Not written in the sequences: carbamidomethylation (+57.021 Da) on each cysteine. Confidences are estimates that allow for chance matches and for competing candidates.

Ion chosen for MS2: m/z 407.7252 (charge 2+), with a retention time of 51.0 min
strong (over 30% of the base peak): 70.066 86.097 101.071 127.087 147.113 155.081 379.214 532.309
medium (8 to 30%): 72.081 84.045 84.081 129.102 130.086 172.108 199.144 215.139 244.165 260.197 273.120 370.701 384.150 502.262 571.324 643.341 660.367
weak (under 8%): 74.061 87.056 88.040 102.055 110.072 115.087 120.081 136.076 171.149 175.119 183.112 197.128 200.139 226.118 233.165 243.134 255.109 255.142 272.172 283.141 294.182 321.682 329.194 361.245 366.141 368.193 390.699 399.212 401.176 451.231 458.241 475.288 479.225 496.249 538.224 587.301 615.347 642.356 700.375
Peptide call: GPQGNTIK
Chance of being right: 0.99
Modifications: none | Chemical formula: C34H59N11O12 | Protein match: KH domain-containing, RNA-binding, signal transduction-associated protein 1 (KHDRBS1, Q07666) | Protein positions: 178-185 | Taxon: Homo sapiens | Cleavage: one end was not made by the enzyme
What each peak is: 147.113 -> y1, 260.197 -> y2, 361.245 -> y3, 475.288 -> y4, 532.309 -> y5, 660.367 -> y6, 379.214 -> y7²⁺, 155.081 -> b2, 283.141 -> b3, 129.102 -> y1-H2O, 130.086 -> y1-NH3, 642.356 -> y6-H2O, 643.341 -> y6-NH3, 321.682 -> y6-H2O²⁺, 370.701 -> y7-NH3²⁺, 538.224 -> b6-NH3, 127.087 -> a2, 255.142 -> a3, 399.212 -> prec-NH3²⁺, 197.128 -> internal TI-H2O, 215.139 -> internal TI, 226.118 -> internal PQ, 255.109 -> internal GNT-H2O, 273.120 -> internal GNT, 401.176 -> internal QGNT, 70.066 -> Imm-P, 74.061 -> Imm-T, 84.045 -> Imm-Q-NH3, 84.081 -> Imm-K-NH3, 86.097 -> Imm-L/I, 87.056 -> Imm-N, 101.071 -> Imm-Q

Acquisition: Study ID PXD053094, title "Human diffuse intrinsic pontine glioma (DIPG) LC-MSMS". Species of origin: Homo sapiens. Digestion: trypsin. Instrument: Q Exactive HF, HCD.